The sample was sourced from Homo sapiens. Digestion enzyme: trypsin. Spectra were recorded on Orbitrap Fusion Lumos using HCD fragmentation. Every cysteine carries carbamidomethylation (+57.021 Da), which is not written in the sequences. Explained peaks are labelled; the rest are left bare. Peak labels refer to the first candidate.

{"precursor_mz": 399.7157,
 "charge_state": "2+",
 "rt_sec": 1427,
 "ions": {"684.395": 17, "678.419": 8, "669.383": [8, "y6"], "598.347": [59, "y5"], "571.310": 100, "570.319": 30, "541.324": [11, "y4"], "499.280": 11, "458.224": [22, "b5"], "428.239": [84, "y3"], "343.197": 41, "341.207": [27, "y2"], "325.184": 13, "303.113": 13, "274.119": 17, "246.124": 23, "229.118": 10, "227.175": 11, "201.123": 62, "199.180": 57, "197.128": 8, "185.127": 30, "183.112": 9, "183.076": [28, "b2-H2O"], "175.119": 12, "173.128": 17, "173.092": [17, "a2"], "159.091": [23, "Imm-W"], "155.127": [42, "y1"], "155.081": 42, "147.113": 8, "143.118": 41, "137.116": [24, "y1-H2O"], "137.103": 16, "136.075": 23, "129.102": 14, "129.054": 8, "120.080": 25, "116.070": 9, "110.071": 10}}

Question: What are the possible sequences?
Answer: EAGLSWK(+8) - almost certain, 99%

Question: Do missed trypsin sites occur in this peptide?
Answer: No, none.

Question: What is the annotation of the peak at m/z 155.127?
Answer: m/z 155.127 is identified as y1, representing the last residue (K), charge 1+.

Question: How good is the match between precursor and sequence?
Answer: Using the theoretical m/z of 399.7154, one obtains an error of +0.7 ppm.